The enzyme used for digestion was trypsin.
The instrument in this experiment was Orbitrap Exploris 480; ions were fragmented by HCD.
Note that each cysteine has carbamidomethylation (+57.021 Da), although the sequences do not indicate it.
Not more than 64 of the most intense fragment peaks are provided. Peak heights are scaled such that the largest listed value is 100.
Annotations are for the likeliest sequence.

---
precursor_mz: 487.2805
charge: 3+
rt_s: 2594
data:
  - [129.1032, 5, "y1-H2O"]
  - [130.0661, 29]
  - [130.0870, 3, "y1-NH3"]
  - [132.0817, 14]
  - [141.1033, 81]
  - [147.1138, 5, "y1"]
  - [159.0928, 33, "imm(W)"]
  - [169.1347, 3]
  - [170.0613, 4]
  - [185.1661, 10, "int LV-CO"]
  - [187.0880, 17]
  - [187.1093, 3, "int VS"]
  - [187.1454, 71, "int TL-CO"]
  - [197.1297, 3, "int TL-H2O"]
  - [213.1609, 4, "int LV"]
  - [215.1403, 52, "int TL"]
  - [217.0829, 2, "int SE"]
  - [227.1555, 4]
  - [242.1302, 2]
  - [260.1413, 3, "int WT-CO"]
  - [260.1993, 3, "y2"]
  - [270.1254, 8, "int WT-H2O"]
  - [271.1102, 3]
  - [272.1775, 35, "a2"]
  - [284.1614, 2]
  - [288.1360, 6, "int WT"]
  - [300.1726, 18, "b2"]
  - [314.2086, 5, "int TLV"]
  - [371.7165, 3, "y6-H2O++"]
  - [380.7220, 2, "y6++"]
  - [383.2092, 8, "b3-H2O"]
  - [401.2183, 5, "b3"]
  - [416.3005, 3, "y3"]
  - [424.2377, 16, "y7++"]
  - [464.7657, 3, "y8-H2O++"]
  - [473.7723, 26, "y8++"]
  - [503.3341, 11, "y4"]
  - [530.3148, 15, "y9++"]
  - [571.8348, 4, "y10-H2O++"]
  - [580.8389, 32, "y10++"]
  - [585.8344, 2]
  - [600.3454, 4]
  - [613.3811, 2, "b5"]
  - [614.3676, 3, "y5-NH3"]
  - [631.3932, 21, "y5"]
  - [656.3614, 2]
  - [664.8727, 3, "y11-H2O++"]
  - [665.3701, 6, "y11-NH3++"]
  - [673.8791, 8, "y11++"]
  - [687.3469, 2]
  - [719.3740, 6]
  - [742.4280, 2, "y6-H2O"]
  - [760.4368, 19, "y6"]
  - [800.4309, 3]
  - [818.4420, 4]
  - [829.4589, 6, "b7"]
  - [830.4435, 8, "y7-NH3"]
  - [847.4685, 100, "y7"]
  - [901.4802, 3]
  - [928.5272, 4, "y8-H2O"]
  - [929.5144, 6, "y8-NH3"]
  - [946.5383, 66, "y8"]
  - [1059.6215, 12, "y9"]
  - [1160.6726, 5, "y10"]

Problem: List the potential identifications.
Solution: LWTLVSEQSRLK
Estimated confidence: firm, 99%